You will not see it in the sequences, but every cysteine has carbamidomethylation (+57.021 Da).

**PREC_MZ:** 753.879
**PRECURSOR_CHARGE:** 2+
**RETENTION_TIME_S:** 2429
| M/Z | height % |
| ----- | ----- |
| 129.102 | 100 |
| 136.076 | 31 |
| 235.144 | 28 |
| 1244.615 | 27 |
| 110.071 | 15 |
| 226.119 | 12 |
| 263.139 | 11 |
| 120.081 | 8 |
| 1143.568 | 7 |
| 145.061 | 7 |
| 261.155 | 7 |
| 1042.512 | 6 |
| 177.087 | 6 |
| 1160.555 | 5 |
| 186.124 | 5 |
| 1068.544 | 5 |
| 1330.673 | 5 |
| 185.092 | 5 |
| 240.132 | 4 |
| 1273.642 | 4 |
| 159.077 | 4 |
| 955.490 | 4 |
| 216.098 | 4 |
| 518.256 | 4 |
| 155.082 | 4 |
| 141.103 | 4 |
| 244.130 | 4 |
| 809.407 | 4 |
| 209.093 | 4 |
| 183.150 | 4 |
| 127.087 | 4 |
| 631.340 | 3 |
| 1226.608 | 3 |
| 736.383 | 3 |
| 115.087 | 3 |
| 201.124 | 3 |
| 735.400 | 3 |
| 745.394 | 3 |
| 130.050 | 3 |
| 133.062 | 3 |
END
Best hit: YVTTSTRTYSLGSA, 99%
Bond coverage: 8 of 13; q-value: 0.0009; From protein: Vimentin (VIM, P08670); Position in protein: 30-43; Organism: Homo sapiens; Stretches of unproven order: Y1-V2, T6-R7, T8-S10, S13-A14
Fragment annotation: [(136.076, "Y immonium"), (145.061, "int. GS"), (159.077, "y2-H2O"), (177.087, "y2"), (201.124, "int. VT"), (216.098, "y3-H2O"), (235.144, "a2"), (263.139, "b2"), (809.407, "b7"), (955.490, "y9"), (1042.512, "y10"), (1143.568, "y11"), (1160.555, "b10"), (1226.608, "y12-H2O"), (1244.615, "y12"), (1273.642, "b11"), (1330.673, "b12")]

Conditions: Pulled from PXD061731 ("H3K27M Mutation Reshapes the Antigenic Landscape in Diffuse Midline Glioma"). Source species: Homo sapiens. Sample details: strain: BT245; material: cells; genotype: H3K27M knockout (mutant H3F3A allele disrupted); health: diffuse midline glioma, H3K27-altered; treatment: untreated; medium: tumour stem medium; extract: HLA class I immunoprecipitation (W6/32). Protease treatment was omitted before the peptides were measured. Spectra were acquired by HCD fragmentation; the instrument was Orbitrap Exploris 480.